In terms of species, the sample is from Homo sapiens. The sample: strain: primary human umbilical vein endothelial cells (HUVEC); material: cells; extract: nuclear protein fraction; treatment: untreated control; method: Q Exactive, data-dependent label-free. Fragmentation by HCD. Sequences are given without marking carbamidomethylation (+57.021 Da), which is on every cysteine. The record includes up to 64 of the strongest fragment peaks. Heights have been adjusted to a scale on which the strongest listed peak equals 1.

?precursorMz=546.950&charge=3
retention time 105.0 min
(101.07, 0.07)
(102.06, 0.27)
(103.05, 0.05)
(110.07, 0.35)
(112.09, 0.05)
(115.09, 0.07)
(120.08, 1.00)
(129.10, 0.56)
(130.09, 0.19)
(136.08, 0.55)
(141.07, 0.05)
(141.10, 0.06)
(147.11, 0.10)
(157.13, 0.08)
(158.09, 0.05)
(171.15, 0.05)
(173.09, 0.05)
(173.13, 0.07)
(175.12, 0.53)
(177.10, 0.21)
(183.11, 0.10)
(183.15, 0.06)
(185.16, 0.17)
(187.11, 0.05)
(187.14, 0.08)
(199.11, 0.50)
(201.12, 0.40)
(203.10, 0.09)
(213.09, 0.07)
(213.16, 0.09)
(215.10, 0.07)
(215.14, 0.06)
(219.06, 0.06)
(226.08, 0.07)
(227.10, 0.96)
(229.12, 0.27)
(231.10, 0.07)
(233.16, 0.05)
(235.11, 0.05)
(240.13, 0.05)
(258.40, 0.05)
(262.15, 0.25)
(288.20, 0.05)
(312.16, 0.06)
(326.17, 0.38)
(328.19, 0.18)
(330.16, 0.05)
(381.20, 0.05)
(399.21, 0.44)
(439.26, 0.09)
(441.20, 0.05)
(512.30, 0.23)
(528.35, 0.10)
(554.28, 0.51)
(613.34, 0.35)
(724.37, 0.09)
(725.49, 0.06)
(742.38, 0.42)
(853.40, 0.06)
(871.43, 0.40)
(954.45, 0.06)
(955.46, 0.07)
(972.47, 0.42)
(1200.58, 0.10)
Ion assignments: 175.12 -> y1 +R, 262.15 -> y2 +S, 399.21 -> y3 +H, 512.30 -> y4 +L, 613.34 -> y5 +T, 742.38 -> y6 +E, 871.43 -> y7 +E, 972.47 -> y8 +T, 1200.58 -> y10 +DI, 227.10 -> b2 +PE, 326.17 -> b3 +V, 439.26 -> b4 +L, 554.28 -> b5 +D, 158.09 -> y1-NH3, 381.20 -> y3-H2O, 724.37 -> y6-H2O, 954.45 -> y8-H2O, 199.11 -> a2, 185.16 -> internal VL-CO, 187.14 -> internal IT-CO, 201.12 -> internal EV-CO, 203.10 -> internal TE-CO, 213.09 -> internal TE-H2O, 213.16 -> internal VL, 215.14 -> internal IT, 229.12 -> internal EV, 231.10 -> internal TE, 312.16 -> internal DIT-H2O, 328.19 -> internal VLD, 330.16 -> internal DIT, 102.06 -> immonium E, 110.07 -> immonium H, 112.09 -> immonium R-NH3
Assignment: PEVLDITEETLHSR, probability 99%
Share of listed intensity explained: 66%; Bond coverage: 12 of 13; Protein: Large ribosomal subunit protein uL10 (RPLP0, P05388); Residues: 201-214; Order taken from the database: P1-E2